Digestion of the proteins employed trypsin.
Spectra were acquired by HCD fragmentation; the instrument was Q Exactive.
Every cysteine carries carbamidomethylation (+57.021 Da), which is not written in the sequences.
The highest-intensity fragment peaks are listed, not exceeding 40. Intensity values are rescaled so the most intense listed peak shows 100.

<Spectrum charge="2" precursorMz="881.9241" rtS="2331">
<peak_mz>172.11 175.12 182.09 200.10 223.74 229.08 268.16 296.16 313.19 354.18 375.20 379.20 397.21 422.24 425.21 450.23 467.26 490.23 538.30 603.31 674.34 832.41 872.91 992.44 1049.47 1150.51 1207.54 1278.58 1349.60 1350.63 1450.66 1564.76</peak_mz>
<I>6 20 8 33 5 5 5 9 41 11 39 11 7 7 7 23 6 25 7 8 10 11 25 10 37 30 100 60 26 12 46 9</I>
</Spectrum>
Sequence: QAITAAGTGCSAAIDAER (very high, 99%)
Elemental formula: C70H119N23O28S | Error: +1.2 ppm | Observed mass: 1761.834 Da
Matched peaks:
| m/z | ion |
|---|---|
| 172.11 | a2 |
| 175.12 | y1 |
| 182.09 | b2-H2O |
| 200.10 | b2 |
| 296.16 | b3-NH3 |
| 313.19 | b3 |
| 375.20 | y3 |
| 397.21 | b4-NH3 |
| 467.26 | b5-H2O |
| 490.23 | y4 |
| 538.30 | b6-H2O |
| 603.31 | y5 |
| 674.34 | y6 |
| 832.41 | y8 |
| 872.91 | parent-H2O 2+ |
| 992.44 | y9 |
| 1049.47 | y10 |
| 1150.51 | y11 |
| 1207.54 | y12 |
| 1278.58 | y13 |
| 1349.60 | y14 |
| 1450.66 | y15 |